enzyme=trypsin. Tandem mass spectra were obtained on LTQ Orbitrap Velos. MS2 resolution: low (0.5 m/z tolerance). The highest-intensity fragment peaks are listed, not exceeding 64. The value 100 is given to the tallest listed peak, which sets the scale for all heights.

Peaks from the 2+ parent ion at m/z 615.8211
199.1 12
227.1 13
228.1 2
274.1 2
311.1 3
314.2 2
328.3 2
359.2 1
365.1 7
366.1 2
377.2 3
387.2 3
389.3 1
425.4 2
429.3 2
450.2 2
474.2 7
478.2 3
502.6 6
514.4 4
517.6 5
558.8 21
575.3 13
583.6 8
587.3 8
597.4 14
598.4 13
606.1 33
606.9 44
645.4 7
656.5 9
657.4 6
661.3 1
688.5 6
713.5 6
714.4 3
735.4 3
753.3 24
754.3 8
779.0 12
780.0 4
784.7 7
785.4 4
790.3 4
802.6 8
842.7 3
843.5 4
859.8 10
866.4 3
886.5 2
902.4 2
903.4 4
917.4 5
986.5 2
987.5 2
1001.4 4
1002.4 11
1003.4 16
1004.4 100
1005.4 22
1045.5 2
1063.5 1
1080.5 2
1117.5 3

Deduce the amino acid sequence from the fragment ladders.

Taking the precursor at m/z 615.8211 with its charge of 2+, we get a neutral mass of 1229.628 Da.

Reading from the C-terminal end, the y series starts at water plus a proton (19.018):
y2 311.1: +292.1 = a gap that fits E + Y (order open)
y3 474.2: +163.1 = Y
y4 575.3: +101.1 = T
y6 802.6: +227.3 = a gap that fits A + R, or K/Q + V, or L/I + N (order open)
y7 917.4: +114.8 = D
y8 1004.4: +87.0 = S
y9 1117.5: +113.1 = L/I
Subtract the last y ion from the whole peptide (MH+): 113.1 = L/I

We read the b series from the N-terminus, starting from a proton (1.007):
b2 227.1: +226.1 = a gap that fits E + P, or L/I + L/I (order open)
b3 314.2: +87.1 = S
b4 429.3: +115.1 = D
b6 656.5: +227.2 = a gap that fits A + R, or K/Q + V, or L/I + N (order open)
b 1080.5: +424.0 = residues not identified by this step
Gap between the last b ion and the whole peptide (MH+, less water): 132.1 = residues not identified by this step

Across the two ladders, b 1080.5 to the complement of y 311.1: 160.0 = C(+57.02)

Combined: LLSD(227.2 Da)TYC(+57.02)(132.1 Da). These steps give only the mass of each gap. L = Leu or Ile.

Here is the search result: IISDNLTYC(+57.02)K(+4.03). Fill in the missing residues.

Gap 227.2 -> NL (227.127)
Gap 132.1 -> K(+4.03) (132.120)
Peptide mass: 1229.626 Da (calculated).

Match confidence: 99%
Ions assigned:
311.1 → y2
474.2 → y3
575.3 → y4
802.6 → y6
917.4 → y7
1004.4 → y8
1117.5 → y9
227.1 → b2
314.2 → b3
429.3 → b4
656.5 → b6
1080.5 → b9
785.4 → y6-NH3
986.5 → y8-H2O
902.4 → b8-H2O
903.4 → b8-NH3
1063.5 → b9-NH3
199.1 → a2
606.9 → precursor-H2O²⁺
1005.4 → y8 13C